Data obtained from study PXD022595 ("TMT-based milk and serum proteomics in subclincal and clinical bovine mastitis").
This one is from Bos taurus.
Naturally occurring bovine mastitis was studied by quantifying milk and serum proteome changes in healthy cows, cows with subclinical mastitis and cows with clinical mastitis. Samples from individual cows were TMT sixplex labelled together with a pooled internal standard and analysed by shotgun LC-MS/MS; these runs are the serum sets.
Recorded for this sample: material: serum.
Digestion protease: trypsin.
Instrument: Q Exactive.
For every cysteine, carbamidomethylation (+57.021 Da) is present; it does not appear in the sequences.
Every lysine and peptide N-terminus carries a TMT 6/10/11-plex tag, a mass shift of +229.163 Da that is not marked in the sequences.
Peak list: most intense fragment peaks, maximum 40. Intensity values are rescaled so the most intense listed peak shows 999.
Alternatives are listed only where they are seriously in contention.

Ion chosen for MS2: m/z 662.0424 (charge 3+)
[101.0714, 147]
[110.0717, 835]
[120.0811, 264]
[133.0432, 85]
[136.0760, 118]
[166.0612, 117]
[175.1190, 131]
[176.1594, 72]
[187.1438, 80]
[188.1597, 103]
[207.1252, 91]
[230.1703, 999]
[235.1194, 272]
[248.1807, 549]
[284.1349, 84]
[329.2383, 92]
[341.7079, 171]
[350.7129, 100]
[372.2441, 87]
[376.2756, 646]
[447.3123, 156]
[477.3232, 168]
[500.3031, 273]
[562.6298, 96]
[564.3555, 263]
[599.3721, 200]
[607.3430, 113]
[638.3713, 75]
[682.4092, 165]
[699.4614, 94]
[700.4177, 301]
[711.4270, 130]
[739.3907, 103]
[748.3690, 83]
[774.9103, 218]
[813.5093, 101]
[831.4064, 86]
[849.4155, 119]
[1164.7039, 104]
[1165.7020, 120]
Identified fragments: [(101.0714, "immonium Q"), (120.0811, "immonium F"), (230.1703, "whole tag"), (372.2441, "b2"), (376.2756, "y1"), (477.3232, "y2"), (500.3031, "b3"), (564.3555, "y3"), (599.3721, "b4"), (682.4092, "b5-H2O"), (700.4177, "b5"), (711.4270, "y4"), (813.5093, "b6")]
Top hit: AAQVTIQSSGTFSTK, 99%
Mass error: +0.6 ppm
Intensity explained: 47%
Backbone bonds with an ion: 9 of 14
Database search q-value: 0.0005
Measured neutral mass: 1983.105 Da
Order taken from the database: A1-A2, Q7-T11